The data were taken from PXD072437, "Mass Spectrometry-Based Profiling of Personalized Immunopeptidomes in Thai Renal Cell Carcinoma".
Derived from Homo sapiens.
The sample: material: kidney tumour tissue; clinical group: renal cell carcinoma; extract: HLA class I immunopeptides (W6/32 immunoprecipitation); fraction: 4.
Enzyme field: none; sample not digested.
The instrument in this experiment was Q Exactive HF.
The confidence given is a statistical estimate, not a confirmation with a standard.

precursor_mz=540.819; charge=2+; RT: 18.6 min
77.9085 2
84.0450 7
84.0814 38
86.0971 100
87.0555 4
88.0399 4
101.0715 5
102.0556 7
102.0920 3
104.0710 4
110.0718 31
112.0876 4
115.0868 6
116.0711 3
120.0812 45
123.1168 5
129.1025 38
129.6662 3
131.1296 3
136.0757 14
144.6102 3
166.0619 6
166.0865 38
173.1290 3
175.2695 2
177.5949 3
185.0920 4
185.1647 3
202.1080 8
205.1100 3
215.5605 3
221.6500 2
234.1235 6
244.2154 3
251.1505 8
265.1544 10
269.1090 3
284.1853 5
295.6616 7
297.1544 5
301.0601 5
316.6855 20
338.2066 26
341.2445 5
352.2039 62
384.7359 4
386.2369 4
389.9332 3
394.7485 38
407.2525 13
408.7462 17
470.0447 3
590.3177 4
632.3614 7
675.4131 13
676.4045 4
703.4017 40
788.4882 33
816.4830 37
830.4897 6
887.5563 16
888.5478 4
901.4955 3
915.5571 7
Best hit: LHRPQALVF
Probability: 99%
Formula: C51H81N15O11
Theoretical neutral mass: 1079.6240 Da
Explained intensity: 62%
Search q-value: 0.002
Species: Homo sapiens
Peak annotations: {"y1+": 166.0865, "y2+": 265.1544, "y7+": 830.4897, "b2+": 251.1505, "b3+": 407.2525, "b5+": 632.3614, "b5++": 316.6855, "b6+": 703.4017, "b6++": 352.2039, "b7+": 816.4830, "b7++": 408.7462, "b8+": 915.5571, "a7+": 788.4882, "a8+": 887.5563, "internal PQA": 297.1544, "immonium Q-NH3": 84.0450, "immonium L/I": 86.0971, "immonium Q": 101.0715, "immonium H": 110.0718, "immonium R-NH3": 112.0876, "immonium F": 120.0812}